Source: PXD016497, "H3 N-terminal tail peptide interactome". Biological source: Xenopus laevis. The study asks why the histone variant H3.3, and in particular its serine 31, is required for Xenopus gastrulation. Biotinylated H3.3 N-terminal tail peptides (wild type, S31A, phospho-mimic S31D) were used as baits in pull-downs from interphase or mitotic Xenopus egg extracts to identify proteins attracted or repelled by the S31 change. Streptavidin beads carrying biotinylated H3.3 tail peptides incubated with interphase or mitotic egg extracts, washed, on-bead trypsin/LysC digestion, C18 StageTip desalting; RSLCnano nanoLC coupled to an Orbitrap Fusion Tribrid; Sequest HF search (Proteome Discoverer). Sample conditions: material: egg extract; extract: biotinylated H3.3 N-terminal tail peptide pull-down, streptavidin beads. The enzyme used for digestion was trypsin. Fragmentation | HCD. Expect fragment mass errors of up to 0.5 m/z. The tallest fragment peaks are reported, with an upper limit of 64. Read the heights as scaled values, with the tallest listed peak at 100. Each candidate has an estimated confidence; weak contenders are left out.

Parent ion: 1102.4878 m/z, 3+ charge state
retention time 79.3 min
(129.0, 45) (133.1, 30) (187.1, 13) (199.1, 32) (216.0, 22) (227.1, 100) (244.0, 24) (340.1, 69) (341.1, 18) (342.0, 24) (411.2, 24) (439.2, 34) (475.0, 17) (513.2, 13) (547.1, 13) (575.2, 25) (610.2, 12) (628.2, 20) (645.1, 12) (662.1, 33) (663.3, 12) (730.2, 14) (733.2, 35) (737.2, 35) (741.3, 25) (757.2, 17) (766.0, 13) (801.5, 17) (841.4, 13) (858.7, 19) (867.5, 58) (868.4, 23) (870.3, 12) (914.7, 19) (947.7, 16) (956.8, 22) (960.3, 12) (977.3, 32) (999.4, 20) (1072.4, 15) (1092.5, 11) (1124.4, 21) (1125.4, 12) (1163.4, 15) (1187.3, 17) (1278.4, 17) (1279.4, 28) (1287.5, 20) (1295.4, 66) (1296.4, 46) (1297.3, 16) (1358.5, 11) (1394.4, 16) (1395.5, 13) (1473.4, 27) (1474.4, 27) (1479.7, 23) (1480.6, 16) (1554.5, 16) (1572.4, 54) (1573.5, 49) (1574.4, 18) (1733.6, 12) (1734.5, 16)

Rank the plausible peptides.
ASKPEDIEEEDDDVPELVGNFDEASKNEAN
Posterior probability: 99%

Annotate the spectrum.
y1 = 133.1, b5 = 513.2, y5 = 575.2, b6-18 = 610.2, b6 = 628.2, y6-17 = 645.1, y6 = 662.1, y6 13C = 663.3, y7 = 733.2, b13^2+ = 737.2, b7 = 741.3, y16^2+ = 867.5, b8 = 870.3, b17^2+ = 956.8, y9-17 = 960.3, y9 = 977.3, b9 = 999.4, y10 = 1124.4, y10 13C = 1125.4, b23^2+ = 1287.5, y12 = 1295.4, y12 13C = 1296.4, b12 = 1358.5, y13 = 1394.4, y13 13C = 1395.5, b13 = 1473.4, b13 13C = 1474.4, b14-18 = 1554.5, b14 = 1572.4, b14 13C = 1573.5, y16 = 1733.6

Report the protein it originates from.
Transcription factor BTF3 homolog 4 (btf3l4, Q4KLF5), residues 129 to 158.

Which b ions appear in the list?
b5, b6, b7, b8, b9, b12, b13, b14, b17 and b23.